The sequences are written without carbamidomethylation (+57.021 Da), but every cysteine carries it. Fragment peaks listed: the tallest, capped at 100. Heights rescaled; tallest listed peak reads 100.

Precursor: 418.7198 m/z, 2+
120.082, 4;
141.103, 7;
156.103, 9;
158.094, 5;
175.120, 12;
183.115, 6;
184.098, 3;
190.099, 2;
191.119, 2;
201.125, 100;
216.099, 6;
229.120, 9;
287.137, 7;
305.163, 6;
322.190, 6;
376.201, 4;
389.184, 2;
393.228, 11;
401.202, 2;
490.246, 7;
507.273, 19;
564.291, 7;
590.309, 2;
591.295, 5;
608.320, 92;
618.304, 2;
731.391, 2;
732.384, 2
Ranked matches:
1) DITNAFR	99%
Mods: none
Chemical formula: C36H57N11O12
Monoisotopic mass: 835.4188 Da
Intensity explained: 87%
Protein match: Protein prenyltransferase alpha subunit repeat-containing protein 1 (PTAR1, Q7Z6K3)
Protein positions: 18-24
Precursor neutral mass: 835.425 Da
Order not fixed by the main ion series: D1-I2
What each peak is: 120.08 [imm. F], 158.09 [y1-17], 175.12 [y1], 201.13 [a2], 216.10 [int. TN], 229.12 [b2], 287.14 [int. TNA], 305.16 [y2-17], 322.19 [y2], 376.20 [y3-17], 393.23 [y3], 490.25 [y4-17], 507.27 [y4], 590.31 [y5-18], 591.30 [y5-17], 608.32 [y5]

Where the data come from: Derived from Homo sapiens. Proteolysis: trypsin. These are HCD spectra.